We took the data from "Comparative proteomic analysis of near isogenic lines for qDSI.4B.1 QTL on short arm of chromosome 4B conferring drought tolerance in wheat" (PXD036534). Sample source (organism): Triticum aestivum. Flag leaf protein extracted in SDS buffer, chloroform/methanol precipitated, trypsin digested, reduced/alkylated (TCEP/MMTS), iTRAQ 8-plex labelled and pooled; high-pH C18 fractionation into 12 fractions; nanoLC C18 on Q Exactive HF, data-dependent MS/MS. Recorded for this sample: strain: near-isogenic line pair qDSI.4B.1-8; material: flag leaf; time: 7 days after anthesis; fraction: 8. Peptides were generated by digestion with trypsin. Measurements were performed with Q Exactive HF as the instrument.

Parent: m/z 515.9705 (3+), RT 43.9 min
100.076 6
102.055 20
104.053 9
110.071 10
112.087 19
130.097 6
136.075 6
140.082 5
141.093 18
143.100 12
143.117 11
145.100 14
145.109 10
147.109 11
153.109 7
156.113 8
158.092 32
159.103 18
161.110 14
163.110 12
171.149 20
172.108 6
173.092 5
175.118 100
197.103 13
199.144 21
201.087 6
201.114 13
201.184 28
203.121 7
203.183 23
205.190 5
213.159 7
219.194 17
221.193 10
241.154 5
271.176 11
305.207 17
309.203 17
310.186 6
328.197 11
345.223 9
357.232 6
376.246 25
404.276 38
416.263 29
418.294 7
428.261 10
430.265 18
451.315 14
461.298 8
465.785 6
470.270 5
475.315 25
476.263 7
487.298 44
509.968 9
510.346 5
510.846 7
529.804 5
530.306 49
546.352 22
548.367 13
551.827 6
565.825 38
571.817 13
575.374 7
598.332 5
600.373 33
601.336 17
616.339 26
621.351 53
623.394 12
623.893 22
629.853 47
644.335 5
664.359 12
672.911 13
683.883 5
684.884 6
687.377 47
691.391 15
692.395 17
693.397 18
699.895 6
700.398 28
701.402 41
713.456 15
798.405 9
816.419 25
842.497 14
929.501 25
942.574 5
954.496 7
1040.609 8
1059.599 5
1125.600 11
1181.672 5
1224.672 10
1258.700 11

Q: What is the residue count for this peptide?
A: Peptide length = 12 residues.

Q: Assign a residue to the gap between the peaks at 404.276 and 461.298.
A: The two peaks differ by 57.022; this matches glycine (G), residue mass 57.021.

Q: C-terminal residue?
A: R, that is, arginine.

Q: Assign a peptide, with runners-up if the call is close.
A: [iTRAQ8plex]-VGRLEAEAAGLR (firm, 99%)

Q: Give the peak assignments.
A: immonium E (102.06), immonium R-17 (112.09), y1-17 (158.09), internal EA-28 (173.09), y1 (175.12), internal EA (201.09), y2-17 (271.18), b3^2 (309.20), y3-17 (328.20), y3 (345.22), b4-17^2 (357.23), b1 (404.28), y4 (416.26), b5^2 (430.27), b2 (461.30), b6^2 (465.79), y5-17 (470.27), y5 (487.30), p-18^3 (509.97), b7^2 (530.31), b8^2 (565.83), y11^2 (571.82), y6-18 (598.33), b3-17 (600.37), b9^2 (601.34), y6 (616.34), b10^2 (629.85), y7 (687.38), b4-17 (713.46), y8-18 (798.41), y8 (816.42), b5-17 (842.50), y9 (929.50), b7 (1059.60), y11-17 (1125.60), b10 (1258.70)

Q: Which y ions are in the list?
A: y1, y3, y4, y5, y6, y7, y8, y9 and y11.